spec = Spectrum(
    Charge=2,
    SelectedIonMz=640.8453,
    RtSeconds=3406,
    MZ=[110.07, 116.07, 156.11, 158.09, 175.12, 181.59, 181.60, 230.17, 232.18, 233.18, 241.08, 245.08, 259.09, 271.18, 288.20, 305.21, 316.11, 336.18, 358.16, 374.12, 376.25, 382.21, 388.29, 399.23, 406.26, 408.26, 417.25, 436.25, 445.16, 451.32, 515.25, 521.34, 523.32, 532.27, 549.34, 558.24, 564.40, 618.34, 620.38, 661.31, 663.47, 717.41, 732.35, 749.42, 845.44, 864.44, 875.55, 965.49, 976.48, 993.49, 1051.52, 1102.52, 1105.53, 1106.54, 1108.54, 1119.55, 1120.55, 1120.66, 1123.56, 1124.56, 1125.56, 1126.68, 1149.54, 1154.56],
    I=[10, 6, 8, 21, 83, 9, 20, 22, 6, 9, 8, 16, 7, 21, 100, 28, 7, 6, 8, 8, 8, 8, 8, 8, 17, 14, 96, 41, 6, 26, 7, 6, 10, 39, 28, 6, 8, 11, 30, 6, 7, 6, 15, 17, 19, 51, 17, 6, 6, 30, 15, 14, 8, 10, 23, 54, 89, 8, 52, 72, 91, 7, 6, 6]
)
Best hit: [+304.2071]-MLAEDELR [confident]
PTMs: a TMTpro tag on the N-terminus | Elemental formula: C48[13C]7H94N12[15N]2O18S | Theoretical neutral mass: 1279.6767 Da | Residues the ladder does not order: none
Peak identities:
288.20 y2
417.25 y3
175.12 y1
864.44 b5
436.25 b1
532.27 y4
620.38 b3
993.49 b6
549.34 b2
305.21 cleaved tag
271.18 y2-NH3
158.09 y1-NH3
845.44 y7
749.42 b4
245.08 int(ED)
732.35 y6
408.26 a1
399.23 y3-H2O
374.12 int(EDE)
358.16 int(DEL)
515.25 y4-NH3
316.11 int(AED)
521.34 a2
661.31 y5
965.49 a6
445.16 int(AEDE)

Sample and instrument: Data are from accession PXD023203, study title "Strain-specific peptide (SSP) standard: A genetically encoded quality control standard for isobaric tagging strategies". The sample derives from Mus musculus. The sample: material: liver; mixed channels: liver from 8 mouse strains (129S1/SvImJ, A/J, C57BL/6J, CAST/EiJ, NOD/ShiLtJ, NZO/HlLtJ, PWK/PhJ, WSB/EiJ). Peptides were generated by digestion with trypsin. MS/MS on Orbitrap Eclipse, fragmentation by HCD.